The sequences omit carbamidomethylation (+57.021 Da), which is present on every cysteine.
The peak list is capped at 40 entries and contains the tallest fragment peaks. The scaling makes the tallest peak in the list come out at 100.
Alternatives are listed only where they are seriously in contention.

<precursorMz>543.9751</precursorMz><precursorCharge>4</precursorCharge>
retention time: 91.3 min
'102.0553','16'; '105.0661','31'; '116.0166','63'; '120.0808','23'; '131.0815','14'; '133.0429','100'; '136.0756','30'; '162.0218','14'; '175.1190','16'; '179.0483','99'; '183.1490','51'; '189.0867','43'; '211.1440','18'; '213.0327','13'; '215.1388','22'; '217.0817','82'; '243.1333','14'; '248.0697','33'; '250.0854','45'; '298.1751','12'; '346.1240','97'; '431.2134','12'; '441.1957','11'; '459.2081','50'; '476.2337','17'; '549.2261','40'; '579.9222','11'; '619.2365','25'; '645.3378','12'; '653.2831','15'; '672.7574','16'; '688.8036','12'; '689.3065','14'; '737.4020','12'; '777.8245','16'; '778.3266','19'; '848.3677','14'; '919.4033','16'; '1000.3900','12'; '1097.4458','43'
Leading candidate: SEELCPLSCPPHSHYEAC
Reliability: firm
Modified residues: only the fixed ones; Calculated mass: 2171.8711 Da; Explained intensity: 75%; Bonds covered: 9 of 17; Organism: Homo sapiens
Peak assignments: imm. E 102.0553, imm. C(cam) 133.0429, imm. Y 136.0756, y1 179.0483, PL-CO internal 183.1490, a2 189.0867, PL internal 211.1440, EL-CO internal 215.1388, b2 217.0817, EL internal 243.1333, SC internal 248.0697, y2 250.0854, PLS internal 298.1751, b3 346.1240, a4 431.2134, b4-H2O 441.1957, b4 459.2081, y9++ 549.2261, b5 619.2365, y11++ 672.7574, y13++ 777.8245, y13++ M+1 778.3266, y8 1000.3900, y9 1097.4458

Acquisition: The analysed material came from Homo sapiens. Tandem mass spectra were obtained by HCD.